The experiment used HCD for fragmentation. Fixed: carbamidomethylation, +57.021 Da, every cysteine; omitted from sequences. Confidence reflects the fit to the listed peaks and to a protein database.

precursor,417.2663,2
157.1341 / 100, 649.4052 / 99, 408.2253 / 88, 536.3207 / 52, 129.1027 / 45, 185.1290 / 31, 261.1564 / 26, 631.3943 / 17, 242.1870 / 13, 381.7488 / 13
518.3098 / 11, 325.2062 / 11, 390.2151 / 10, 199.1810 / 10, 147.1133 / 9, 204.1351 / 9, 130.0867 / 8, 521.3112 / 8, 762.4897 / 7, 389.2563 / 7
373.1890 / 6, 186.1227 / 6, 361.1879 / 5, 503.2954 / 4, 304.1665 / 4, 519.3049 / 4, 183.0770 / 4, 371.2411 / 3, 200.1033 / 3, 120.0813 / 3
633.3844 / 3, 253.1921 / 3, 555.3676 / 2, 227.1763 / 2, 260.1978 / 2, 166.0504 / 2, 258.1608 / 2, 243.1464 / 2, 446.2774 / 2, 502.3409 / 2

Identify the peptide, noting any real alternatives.
* ALLKFGGK - firm, 99%

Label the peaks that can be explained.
{"immonium F": 120.0813, "y1-H2O": 129.1027, "y1-NH3": 130.0867, "y1": 147.1133, "a2": 157.1341, "b2": 185.1290, "y2-H2O": 186.1227, "LL-CO internal": 199.1810, "y2": 204.1351, "LL internal": 227.1763, "LK internal": 242.1870, "y3-H2O": 243.1464, "y3": 261.1564, "y6²⁺": 325.2062, "y7²⁺": 381.7488, "LKF internal": 389.2563, "y4-H2O": 390.2151, "y4": 408.2253, "LKFG internal": 446.2774, "LLKF internal": 502.3409, "y5": 536.3207, "b5-H2O": 555.3676, "y6": 649.4052, "y7": 762.4897}

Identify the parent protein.
Interferon-induced protein with tetratricopeptide repeats 5 (IFIT5, Q13325), residues 147 to 154.

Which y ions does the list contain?
y1, y2, y3, y4, y5, y6 and y7.